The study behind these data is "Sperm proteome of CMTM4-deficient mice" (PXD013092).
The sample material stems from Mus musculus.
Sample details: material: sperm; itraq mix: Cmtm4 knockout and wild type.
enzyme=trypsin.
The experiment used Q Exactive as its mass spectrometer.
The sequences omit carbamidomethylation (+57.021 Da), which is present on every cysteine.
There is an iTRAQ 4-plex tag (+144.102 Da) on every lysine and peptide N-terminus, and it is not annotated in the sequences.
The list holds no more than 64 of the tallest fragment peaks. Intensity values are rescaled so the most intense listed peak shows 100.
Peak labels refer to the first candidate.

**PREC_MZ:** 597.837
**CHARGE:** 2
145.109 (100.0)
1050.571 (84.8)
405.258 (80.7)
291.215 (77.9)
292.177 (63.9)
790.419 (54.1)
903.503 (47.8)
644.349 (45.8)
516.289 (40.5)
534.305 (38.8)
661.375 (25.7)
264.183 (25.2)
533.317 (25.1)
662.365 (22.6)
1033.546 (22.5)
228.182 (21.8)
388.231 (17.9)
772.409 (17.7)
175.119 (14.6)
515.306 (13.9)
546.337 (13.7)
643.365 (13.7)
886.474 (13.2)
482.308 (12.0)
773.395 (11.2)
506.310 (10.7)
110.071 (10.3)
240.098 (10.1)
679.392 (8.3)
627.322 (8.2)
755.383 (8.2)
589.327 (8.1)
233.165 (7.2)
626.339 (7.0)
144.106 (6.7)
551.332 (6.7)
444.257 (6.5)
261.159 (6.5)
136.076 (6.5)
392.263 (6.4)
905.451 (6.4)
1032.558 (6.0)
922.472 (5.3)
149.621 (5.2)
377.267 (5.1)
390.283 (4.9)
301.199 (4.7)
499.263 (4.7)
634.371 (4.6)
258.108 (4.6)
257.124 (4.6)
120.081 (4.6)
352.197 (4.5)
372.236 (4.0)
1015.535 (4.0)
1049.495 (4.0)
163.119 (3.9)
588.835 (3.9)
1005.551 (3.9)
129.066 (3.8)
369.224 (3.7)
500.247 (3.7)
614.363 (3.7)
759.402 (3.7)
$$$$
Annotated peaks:
120.081 → imm(F)
145.109 → cleaved tag
240.098 → int(EQ-H2O)
257.124 → int(QQ)
258.108 → int(EQ)
264.183 → a1
291.215 → y1
292.177 → b1
377.267 → a2
388.231 → y2-NH3
405.258 → b2
506.310 → a3
515.306 → y3-H2O
516.289 → b3-H2O
533.317 → y3
534.305 → b3
588.835 → precursor-H2O++
589.327 → precursor-NH3++
634.371 → a4
643.365 → y4-H2O
644.349 → b4-H2O
661.375 → y4
662.365 → b4
772.409 → b5-H2O
773.395 → b5-NH3
790.419 → b5
886.474 → y6-NH3
903.503 → y6
Possible identities:
1) FLEQQNK: firm, 99%
Chemical formula: C48[13C]6H87N13[15N]2O15
Theoretical neutral mass: 1193.6648 Da
Bonds covered: 6 of 6
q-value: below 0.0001
Measured neutral mass: 1193.659 Da
Order not shown by the fragments: none